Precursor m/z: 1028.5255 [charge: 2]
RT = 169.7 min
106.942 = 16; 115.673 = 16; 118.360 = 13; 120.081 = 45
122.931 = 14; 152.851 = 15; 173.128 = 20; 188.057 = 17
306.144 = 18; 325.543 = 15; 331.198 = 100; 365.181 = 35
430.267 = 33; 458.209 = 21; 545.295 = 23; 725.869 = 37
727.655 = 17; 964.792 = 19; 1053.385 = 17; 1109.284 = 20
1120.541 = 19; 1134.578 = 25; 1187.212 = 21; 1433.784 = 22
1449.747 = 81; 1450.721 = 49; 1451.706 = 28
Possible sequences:
#1 ISTGFTPFAGNGFTLDVPSK (90%)
Elemental formula: C95H142N22O29
Calculated monoisotopic mass: 2055.0313 Da
Precursor mass error: +2.5 ppm
Matched intensity: 46%
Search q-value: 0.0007
Protein: 23 kDa subunit of oxygen evolving system of photosystem II (LOC112284805, A9SG93)
Protein positions: 97-116
Organism: Physcomitrium patens
Peak assignments:
106.942 = 16 "?"; 115.673 = 16 "?"; 118.360 = 13 "?"; 120.081 = 45 "immonium F"
122.931 = 14 "?"; 152.851 = 15 "?"; 173.128 = 20 "a2+"; 188.057 = 17 "?"
306.144 = 18 "internal-TGF"; 325.543 = 15 "?"; 331.198 = 100 "y3+"; 365.181 = 35 "?"
430.267 = 33 "y4+"; 458.209 = 21 "?"; 545.295 = 23 "y5+"; 725.869 = 37 "?"
727.655 = 17 "?"; 964.792 = 19 "?"; 1053.385 = 17 "?"; 1109.284 = 20 "?"
1120.541 = 19 "?"; 1134.578 = 25 "y11+"; 1187.212 = 21 "?"; 1433.784 = 22 "?"
1449.747 = 81 "y14+"; 1450.721 = 49 "?"; 1451.706 = 28 "?"

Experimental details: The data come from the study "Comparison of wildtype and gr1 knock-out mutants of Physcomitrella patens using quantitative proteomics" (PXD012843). The sample material stems from Physcomitrium patens. Experimental condition: material: protonema; treatment: high light; time: 1 h; mixed genotypes: wild type background (plastid roGFP2 sensor line) and gr1 knockout. Protease: trypsin. Spectra were acquired by HCD fragmentation; the instrument was Q Exactive.